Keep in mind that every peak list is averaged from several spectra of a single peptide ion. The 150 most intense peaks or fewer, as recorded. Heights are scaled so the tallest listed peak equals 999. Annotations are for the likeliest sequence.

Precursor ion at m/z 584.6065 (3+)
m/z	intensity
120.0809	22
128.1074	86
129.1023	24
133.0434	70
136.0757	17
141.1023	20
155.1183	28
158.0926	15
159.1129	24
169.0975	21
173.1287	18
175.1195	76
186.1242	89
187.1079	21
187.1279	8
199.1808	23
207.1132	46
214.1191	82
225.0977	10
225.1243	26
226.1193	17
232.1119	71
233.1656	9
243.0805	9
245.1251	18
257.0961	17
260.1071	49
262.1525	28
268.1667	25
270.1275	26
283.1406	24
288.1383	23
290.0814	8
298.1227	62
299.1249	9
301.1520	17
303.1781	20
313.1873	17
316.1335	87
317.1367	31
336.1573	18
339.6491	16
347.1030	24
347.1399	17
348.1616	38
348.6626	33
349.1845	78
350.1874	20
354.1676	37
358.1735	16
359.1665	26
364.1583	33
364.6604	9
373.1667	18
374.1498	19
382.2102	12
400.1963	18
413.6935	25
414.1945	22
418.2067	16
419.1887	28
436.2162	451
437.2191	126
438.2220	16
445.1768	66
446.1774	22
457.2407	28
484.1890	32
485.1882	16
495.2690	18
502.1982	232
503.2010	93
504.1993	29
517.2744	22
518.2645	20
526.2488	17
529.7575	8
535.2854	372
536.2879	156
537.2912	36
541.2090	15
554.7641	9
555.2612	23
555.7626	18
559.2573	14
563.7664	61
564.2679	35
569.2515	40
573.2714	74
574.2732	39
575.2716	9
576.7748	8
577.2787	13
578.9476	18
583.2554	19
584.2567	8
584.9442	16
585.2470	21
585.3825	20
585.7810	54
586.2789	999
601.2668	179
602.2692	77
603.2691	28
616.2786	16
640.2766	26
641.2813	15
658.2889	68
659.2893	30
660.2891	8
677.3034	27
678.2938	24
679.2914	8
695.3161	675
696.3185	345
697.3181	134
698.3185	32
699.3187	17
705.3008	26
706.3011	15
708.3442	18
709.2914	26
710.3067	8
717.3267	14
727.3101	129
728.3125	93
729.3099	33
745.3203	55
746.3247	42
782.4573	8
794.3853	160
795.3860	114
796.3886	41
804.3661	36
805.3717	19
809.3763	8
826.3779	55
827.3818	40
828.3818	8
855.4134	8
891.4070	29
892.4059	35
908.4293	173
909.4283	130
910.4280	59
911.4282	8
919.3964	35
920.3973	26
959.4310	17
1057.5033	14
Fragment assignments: 128.1074 is a1, 133.0434 is imm(C(cam)), 158.0926 is y1-17, 159.1129 is SV-28 internal, 169.0975 is SV-18 internal, 175.1195 is y1, 186.1242 is VN-28 internal, 187.1079 is SV internal, 187.1279 is VN-28 internal 13C, 214.1191 is VN internal, 232.1119 is VC[+57.0215]-28 internal, 245.1251 is y2-17, 260.1071 is VC[+57.0215] internal, 262.1525 is y2, 283.1406 is SVN-18 internal, 288.1383 is a2, 290.0814 is C[+57.0215]E internal, 298.1227 is b2-18, 299.1249 is b2-18 13C, 301.1520 is SVN internal, 313.1873 is VNV internal, 316.1335 is b2, 317.1367 is b2 13C, 339.6491 is y6-17^2, 347.1030 is C[+57.0215]EG internal, 347.1399 is C[+57.0215]VS internal, 348.1616 is y6^2, 348.6626 is y6^2 13C, 349.1845 is y3, 350.1874 is y3 13C, 358.1735 is GSVN internal, 374.1498 is NVC[+57.0215] internal, 418.2067 is y4-18, 419.1887 is y4-17, 436.2162 is y4, 437.2191 is y4 13C, 438.2220 is y4 13C2, 445.1768 is b3, 446.1774 is C[+57.0215]EGV internal, 484.1890 is b4-18, 485.1882 is b4-18 13C, 502.1982 is b4, 503.2010 is b4 13C, 504.1993 is b4 13C2, 517.2744 is y5-18, 535.2854 is y5, 536.2879 is y5 13C, 537.2912 is y5 13C2, 573.2714 is a5, 574.2732 is a5 13C, 575.2716 is a5 13C2, 601.2668 is b5, 602.2692 is b5 13C, 603.2691 is b5 13C2, 640.2766 is b6-18, 641.2813 is b6-18 13C, 658.2889 is b6, 659.2893 is b6 13C, 660.2891 is b6 13C2, 677.3034 is y6-18, 678.2938 is y6-17, 679.2914 is y6-17 13C, 695.3161 is y6, 696.3185 is y6 13C, 697.3181 is y6 13C2, 698.3185 is y6 13C3, 717.3267 is a7, 727.3101 is b7-18, 728.3125 is b7-18 13C, 729.3099 is b7-18 13C2, 745.3203 is b7, 746.3247 is b7 13C, 794.3853 is y7, 795.3860 is y7 13C, 796.3886 is y7 13C2, 826.3779 is b8-18, 827.3818 is b8-18 13C, 828.3818 is b8-18 13C2, 891.4070 is y8-17, 908.4293 is y8, 909.4283 is y8 13C, 910.4280 is y8 13C2, 911.4282 is y8 13C3, 1057.5033 is b10
Call: [+42.0106]-LC[+57.0215]EGVGSVNVC[+57.0215]VSSSR
Reliability: almost certain, 99%
Alternative assignments: nothing close
Theoretical neutral mass: 1750.7978 Da

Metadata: Organism: Homo sapiens. Which fragmentation method? HCD.